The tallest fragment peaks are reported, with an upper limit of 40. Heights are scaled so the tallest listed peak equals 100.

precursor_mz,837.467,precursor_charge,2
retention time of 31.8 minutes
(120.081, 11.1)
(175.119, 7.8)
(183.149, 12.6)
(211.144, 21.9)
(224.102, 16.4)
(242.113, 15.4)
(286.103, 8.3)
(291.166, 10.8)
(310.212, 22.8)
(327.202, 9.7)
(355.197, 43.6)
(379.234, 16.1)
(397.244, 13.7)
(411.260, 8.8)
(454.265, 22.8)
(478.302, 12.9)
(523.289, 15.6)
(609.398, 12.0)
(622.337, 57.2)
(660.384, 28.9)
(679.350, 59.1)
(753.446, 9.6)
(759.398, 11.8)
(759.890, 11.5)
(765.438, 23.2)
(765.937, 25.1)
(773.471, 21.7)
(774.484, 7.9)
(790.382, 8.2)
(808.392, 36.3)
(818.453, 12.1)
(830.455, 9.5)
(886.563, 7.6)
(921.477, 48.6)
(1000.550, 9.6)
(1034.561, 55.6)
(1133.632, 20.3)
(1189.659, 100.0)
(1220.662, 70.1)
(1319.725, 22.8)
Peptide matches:
1. [+43.0058]-TPLVSVLLEGPPHSGK: almost certain
Mods: carbamylation on the N-terminus | Theoretical neutral mass: 1672.9148 Da | Taxon: Homo sapiens | Observed mass: 1672.919 Da | Order not shown by the fragments: G10-H13, S14-K16
Annotated peaks: {"int(PL-CO)": 183.149, "int(PL)": 211.144, "b2-H2O": 224.102, "b2": 242.113, "y3": 291.166, "int(PLV)": 310.212, "a3": 327.202, "b3": 355.197, "int(PLVS)": 397.244, "b4": 454.265, "b5-H2O": 523.289, "int(PLVSVL)": 609.398, "y7": 679.350, "b7": 753.446, "y15(2+)": 765.438, "y15(2+) iso1": 765.937, "y8-H2O": 790.382, "y8": 808.392, "y9": 921.477, "y10": 1034.561, "y11": 1133.632, "y12": 1220.662, "y13": 1319.725}

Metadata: The material is from Homo sapiens. Cleaved with trypsin. The experiment used HCD for fragmentation.